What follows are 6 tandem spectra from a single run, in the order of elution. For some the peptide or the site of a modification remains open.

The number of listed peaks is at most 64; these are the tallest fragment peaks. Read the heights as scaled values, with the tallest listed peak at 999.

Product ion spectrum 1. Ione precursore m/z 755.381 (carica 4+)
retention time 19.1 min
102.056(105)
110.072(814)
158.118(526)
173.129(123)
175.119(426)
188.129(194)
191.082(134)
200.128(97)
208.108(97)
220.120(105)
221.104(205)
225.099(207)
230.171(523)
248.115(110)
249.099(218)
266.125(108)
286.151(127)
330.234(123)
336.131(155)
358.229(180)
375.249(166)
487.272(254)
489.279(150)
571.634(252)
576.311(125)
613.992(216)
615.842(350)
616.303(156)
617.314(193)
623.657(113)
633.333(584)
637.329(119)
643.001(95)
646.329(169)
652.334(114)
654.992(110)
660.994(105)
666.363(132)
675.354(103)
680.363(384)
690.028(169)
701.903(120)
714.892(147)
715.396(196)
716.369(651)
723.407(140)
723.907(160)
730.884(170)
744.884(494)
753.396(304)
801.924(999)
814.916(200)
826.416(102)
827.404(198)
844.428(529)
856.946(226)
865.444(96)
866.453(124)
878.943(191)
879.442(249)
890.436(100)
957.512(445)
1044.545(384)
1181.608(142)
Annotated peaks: y1 +R (175.119), y4 +SVQ (489.279), y5 +S (576.311), y6 +G (633.333), b1 +[TMT6plex]-Q (358.229), b2 +E (487.272), b6(2+) (615.842), b7(2+) +E (680.363), b8(2+) +E (744.884), y2-NH3 (286.151), y7-CH4SO (716.369), y8-CH4SO (844.428), y9-CH4SO (957.512), y10-CH4SO (1044.545), y11-CH4SO (1181.608), b10-NH3(2+) (878.943), a1 (330.234), immonium E (102.056), immonium H (110.072), intact tag (230.171), b10-NH3(2+) 13C (879.442)
Peptide call: [TMT6plex]-QEEEQK[TMT6plex]EERQ[Deamidated]HSLQM[Oxidation]GSSVQR
Estimated probability: 0.55
Also possible: [TMT6plex]-QEEEQK[TMT6plex]EERQHSLQ[Deamidated]M[Oxidation]GSSVQR - 0.20; [TMT6plex]-QEEEQK[TMT6plex]EERQHSLQM[Oxidation]GSSVQR via the M+1 peak - 0.10
Either deamidation, or the instrument picked a heavier isotope.

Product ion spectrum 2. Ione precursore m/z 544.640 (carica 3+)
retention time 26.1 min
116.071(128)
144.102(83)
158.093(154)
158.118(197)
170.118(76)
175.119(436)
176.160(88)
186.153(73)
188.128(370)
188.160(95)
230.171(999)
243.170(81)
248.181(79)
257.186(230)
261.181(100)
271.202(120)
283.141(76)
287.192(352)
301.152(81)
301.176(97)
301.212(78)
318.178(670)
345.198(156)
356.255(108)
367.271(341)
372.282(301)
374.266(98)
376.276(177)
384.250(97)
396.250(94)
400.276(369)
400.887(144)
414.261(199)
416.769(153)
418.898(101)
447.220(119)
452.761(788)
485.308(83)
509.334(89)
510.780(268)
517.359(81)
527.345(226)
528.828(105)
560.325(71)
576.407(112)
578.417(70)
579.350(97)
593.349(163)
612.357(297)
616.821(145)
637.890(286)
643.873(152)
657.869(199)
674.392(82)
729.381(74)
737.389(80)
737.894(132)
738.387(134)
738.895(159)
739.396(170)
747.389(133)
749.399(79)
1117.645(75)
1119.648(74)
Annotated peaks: y1 +R (175.119), y2 +E[Methyl] (318.178), y3 +E (447.220), y6(2+) +K[TMT6plex]SE (510.780), y8(2+) +PD (616.821), b1 +[TMT6plex]-G (287.192), b2 +L (400.276), b4 +PD (612.357), b5(2+) +K[TMT6plex] (485.308), b6(2+) +S (528.828), b7(2+) +E (593.349), b8(2+) +E (657.869), y1-NH3 (158.093), y2-NH3 (301.152), a2 (372.282), internal DK[TMT6plex]S (560.325), intact tag (230.171)
Peptide call: [TMT6plex]-GLPDK[TMT6plex]SEEE[Methyl]R
Estimated probability: 0.90
Mods: a TMT 6/10/11-plex tag on the N-terminus, a TMT 6/10/11-plex tag on K5 and methylation on E9 | Intensity explained: 42% | Cleavages seen: 8 of 9 | Order not fixed by the main ion series: P3-D4

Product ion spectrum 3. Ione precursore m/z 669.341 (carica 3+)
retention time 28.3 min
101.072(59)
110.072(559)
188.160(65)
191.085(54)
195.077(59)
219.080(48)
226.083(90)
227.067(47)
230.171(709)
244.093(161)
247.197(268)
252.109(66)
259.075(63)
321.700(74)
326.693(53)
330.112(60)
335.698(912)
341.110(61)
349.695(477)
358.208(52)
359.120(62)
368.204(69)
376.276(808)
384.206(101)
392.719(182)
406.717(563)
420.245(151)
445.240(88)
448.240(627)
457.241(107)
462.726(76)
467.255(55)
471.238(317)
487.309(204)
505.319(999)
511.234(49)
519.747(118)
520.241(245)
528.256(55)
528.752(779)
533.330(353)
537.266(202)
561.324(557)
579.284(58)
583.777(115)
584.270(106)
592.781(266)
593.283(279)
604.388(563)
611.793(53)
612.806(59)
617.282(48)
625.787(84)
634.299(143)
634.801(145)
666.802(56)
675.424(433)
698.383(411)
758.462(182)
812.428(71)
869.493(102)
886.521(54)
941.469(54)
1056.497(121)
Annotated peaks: y1 +K[TMT6plex] (376.276), y2 +E (505.319), y3 +V (604.388), y4 +A (675.424), b1 +[TMT6plex]-W[Dioxidation] (448.240), b2 +L (561.324), b3 +H (698.383), b3(2+) (349.695), b4 +N (812.428), b4(2+) (406.717), b5 +E (941.469), b5(2+) (471.238), b6 +D (1056.497), b6(2+) (528.752), b7(2+) +Q (592.781), y2-H2O (487.309), y5-CH4SO (758.462), y6-CH4SO (886.521), y6-NH3(2+) (467.255), b5-NH3(2+) (462.726), b6-H2O(2+) (519.747), b6-NH3(2+) (520.241), b7-H2O(2+) (583.777), b7-NH3(2+) (584.270), a1 (420.245), a2 (533.330), internal M[Oxidation]A-CO (191.085), internal M[Oxidation]A (219.080), internal NE-H2O (226.083), internal NE (244.093), internal HN (252.109), internal NED-H2O (341.110), internal NED (359.120), immonium Q (101.072), immonium H (110.072), intact tag (230.171), b7(2+) 13C (593.283)
Peptide call: [TMT6plex]-W[Dioxidation]LHNEDQM[Oxidation]AVEK[TMT6plex]
Estimated probability: 0.90
Mods: a TMT 6/10/11-plex tag on the N-terminus, dioxidation on W1, oxidation on M8 and a TMT 6/10/11-plex tag on K12 | Intensity explained: 77% | Cleavages seen: 11 of 11 | Order not fixed by the main ion series: none

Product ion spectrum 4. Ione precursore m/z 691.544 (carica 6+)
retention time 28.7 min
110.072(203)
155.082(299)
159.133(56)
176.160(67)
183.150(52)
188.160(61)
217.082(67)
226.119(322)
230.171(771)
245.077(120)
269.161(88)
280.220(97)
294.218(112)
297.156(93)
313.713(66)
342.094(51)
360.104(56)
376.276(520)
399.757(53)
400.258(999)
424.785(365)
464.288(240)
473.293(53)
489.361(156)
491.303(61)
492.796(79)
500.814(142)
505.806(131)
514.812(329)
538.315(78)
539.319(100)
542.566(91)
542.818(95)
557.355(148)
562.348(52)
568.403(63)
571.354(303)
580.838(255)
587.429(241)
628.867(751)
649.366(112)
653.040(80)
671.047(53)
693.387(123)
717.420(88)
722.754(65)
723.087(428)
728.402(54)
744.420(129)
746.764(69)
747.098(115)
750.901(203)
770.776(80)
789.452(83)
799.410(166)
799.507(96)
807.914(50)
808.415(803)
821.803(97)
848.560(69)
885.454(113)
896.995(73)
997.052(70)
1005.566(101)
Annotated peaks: y1 +K[TMT6plex] (376.276), y2 +D (491.303), y3 +K[TMT6plex] (848.560), y3(2+) (424.785), y5(2+) +ND (539.319), y14(3+) (744.420), b1 +[TMT6plex]-K[TMT6plex] (587.429), b1(2+) (294.218), b3 +PD (799.507), b3(2+) (400.258), b4(2+) +Q (464.288), b5(2+) +T (514.812), b6(2+) +L (571.354), b7(2+) +D (628.867), b8(2+) +E (693.387), b9(2+) +D (750.901), b10(2+) +D (808.415), b12(2+) +PG (885.454), y2-H2O (473.293), b5-H2O(2+) (505.806), b6-H2O(2+) (562.348), b10-H2O(2+) (799.410), internal PG (155.082), internal DE-CO (217.082), internal PGA (226.119), internal DE (245.077), internal PGAA (297.156), internal DED-H2O (342.094), internal DED (360.104), internal PLK[TMT6plex] (568.403), immonium H (110.072), intact tag (230.171)
Peptide call: [TMT6plex]-K[TMT6plex]PDQTLDEDDPGAAPLK[TMT6plex]GSGTHM[Oxidation]NDK[TMT6plex]DK[TMT6plex] via the M+2 peak
Estimated probability: 0.85
Also possible: [TMT6plex]-K[TMT6plex]PDQTLDEDDP[Oxidation]GAAPLK[TMT6plex]GSGTHMNDK[TMT6plex]DK[TMT6plex] via the M+2 peak - 0.05
The site of the modification is ambiguous.
Mods: a TMT 6/10/11-plex tag on the N-terminus, a TMT 6/10/11-plex tag on K1, a TMT 6/10/11-plex tag on K17, oxidation on M23, a TMT 6/10/11-plex tag on K26 and a TMT 6/10/11-plex tag on K28 | Intensity explained: 71% | Cleavages seen: 15 of 27 | Order not fixed by the main ion series: P2-D3, P11-G12, P15-M23, N24-D25

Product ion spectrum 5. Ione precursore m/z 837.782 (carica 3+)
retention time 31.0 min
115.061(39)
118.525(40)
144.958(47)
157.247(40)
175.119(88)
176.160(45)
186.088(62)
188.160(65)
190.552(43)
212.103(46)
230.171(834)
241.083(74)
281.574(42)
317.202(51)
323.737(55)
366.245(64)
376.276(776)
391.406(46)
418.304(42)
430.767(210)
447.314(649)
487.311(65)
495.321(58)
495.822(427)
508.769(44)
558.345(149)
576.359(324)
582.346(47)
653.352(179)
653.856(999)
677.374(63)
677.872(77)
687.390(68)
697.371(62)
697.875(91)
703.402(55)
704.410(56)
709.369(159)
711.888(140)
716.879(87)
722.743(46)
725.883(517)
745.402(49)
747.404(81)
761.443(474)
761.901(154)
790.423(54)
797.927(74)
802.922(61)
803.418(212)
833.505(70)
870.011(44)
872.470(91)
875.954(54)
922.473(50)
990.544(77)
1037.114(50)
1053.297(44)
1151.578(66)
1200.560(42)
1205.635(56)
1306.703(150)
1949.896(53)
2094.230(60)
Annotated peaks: y1 +K[TMT6plex] (376.276), y2 +A (447.314), y3 +E (576.359), y4 +Q (704.410), y5 +G (761.443), y7 +TQ (990.544), y10 +SGA (1205.635), b1 +[TMT6plex]-S (317.202), b3(2+) +K[TMT6plex]G (366.245), b4(2+) +E (430.767), b5(2+) +L (487.311), b7 +W[Dioxidation]D (1306.703), b7(2+) (653.856), b8(2+) +S (697.371), b9(2+) +G (725.883), b12(2+) +ATQ (875.954), y3-H2O (558.345), y4-NH3 (687.390), y6-NH3 (872.470), b9-H2O(2+) (716.879), b11-H2O(2+) (802.922), b11-NH3(2+) (803.418), internal QG (186.088), intact tag (230.171), b8(2+) 13C (697.875)
Peptide call: [TMT6plex]-SK[TMT6plex]GELW[Dioxidation]DSGATQGQEAK[TMT6plex]
Estimated probability: 0.85
Mods: a TMT 6/10/11-plex tag on the N-terminus, a TMT 6/10/11-plex tag on K2, dioxidation on W6 and a TMT 6/10/11-plex tag on K17 | Intensity explained: 68% | Cleavages seen: 13 of 16 | Order not fixed by the main ion series: K2-G3, W6-D7, T11-Q12

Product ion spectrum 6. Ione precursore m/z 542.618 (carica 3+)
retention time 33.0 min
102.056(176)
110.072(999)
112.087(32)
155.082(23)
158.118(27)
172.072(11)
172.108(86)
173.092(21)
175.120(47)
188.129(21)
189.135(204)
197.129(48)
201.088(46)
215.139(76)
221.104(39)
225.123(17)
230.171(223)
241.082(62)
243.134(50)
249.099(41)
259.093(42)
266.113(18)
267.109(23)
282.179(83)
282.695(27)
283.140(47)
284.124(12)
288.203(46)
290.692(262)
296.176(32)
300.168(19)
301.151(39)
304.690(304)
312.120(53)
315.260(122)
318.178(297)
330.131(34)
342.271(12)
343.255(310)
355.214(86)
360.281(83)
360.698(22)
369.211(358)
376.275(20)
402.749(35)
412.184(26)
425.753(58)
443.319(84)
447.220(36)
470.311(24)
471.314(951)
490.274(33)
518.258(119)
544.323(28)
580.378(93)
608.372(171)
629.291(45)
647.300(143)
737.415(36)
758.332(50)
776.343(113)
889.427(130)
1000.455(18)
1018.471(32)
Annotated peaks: y1 +R (175.120), y2 +E[Methyl] (318.178), y3 +E (447.220), y4 +A (518.258), y5 +E (647.300), y6 +E (776.343), y7 +L (889.427), y8 +E (1018.471), b1 +[TMT6plex]-I (343.255), b2 +Q (471.314), b3 +H (608.372), b3(2+) (304.690), b4 +E (737.415), b4(2+) (369.211), b5(2+) +L (425.753), b6(2+) +E (490.274), y2-H2O (300.168), y2-NH3 (301.151), y5-H2O (629.291), y6-H2O (758.332), y8-H2O (1000.455), b3-NH3(2+) (296.176), b4-NH3(2+) (360.698), a1 (315.260), a2 (443.319), a3 (580.378), internal EA-CO (173.092), internal EA (201.088), internal EL-CO (215.139), internal EL-H2O (225.123), internal EE-H2O (241.082), internal EL (243.134), internal HE-H2O (249.099), internal EE (259.093), internal HE (267.109), internal EEA-H2O (312.120), internal EEA (330.131), immonium E (102.056), immonium H (110.072), immonium R-NH3 (112.087), intact tag (230.171)
Peptide call: [TMT6plex]-IQHELEEAEE[Methyl]R
Estimated probability: 0.35
Also possible: [TMT6plex]-IQHELEEAEER[Methyl] - 0.30; [TMT6plex]-LQHELEEAEER[Methyl] - 0.30

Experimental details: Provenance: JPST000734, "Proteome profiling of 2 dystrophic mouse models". Sample organism: Mus musculus. The sample: strain: C57BL/6 background; material: tibialis anterior muscle; health: mixed: healthy and Duchenne muscular dystrophy models; time: 80 weeks of age; multiplexed genotypes: wild type, mdx, mdx52 (3 mice each); fraction: IEF fraction 60. Protein digestion was performed with trypsin. How were the spectra acquired? On Q Exactive, using HCD.